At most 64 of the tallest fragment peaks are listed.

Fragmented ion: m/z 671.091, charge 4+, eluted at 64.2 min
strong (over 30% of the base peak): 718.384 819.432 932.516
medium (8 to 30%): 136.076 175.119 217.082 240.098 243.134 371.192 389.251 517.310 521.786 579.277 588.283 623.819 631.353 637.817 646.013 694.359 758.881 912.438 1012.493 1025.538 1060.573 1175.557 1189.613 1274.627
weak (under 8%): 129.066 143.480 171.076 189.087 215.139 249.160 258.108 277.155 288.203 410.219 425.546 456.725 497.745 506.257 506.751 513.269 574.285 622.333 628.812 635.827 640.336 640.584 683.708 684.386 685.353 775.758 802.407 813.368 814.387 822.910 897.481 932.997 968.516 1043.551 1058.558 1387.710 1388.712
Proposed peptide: TDSLSM[Carbamidomethyl]PSIQYVLEQLTSNQTLR
Reliability: 20%
Alternatives: [Carbamidomethyl]-TDSLSMPSIQYVLEQLTSNQTLR (20%); TDSLSMPSIQYVLE[Carbamidomethyl]QLTSNQTLR (15%); TD[Carbamidomethyl]SLSMPSIQYVLEQLTSNQTLR (5%)
The doubt is over which residue is modified.
Observed mass: 2680.335 Da
Marked peaks (best match): y(1) = 175.119 | y(2) = 288.203 | y(3) = 389.251 | y(4) = 517.310 | y(5) = 631.353 | y(6) = 718.384 | y(7) = 819.432 | y(7) 2+ = 410.219 | y(8) = 932.516 | y(9) = 1060.573 | y(10) = 1189.613 | b(2) = 217.082 | y(7)-NH3 = 802.407 | y(9)-NH3 = 1043.551 | y(9)-H2O 2+ = 521.786 | a(2) = 189.087 | internal-LT = 215.139 | internal-EQ-H2O = 240.098 | internal-LE = 243.134 | internal-EQ = 258.108 | internal-LEQ = 371.192 | Imm-Y = 136.076

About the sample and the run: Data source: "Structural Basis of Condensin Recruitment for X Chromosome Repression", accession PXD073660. The sample comes from Caenorhabditis elegans. Sample conditions: treatment: BS3 cross-linking; dose: 0.5 mM BS3; extract: in-gel trypsin digest of cross-linked bands. Cleaved with trypsin. MS/MS acquired on Orbitrap Ascend.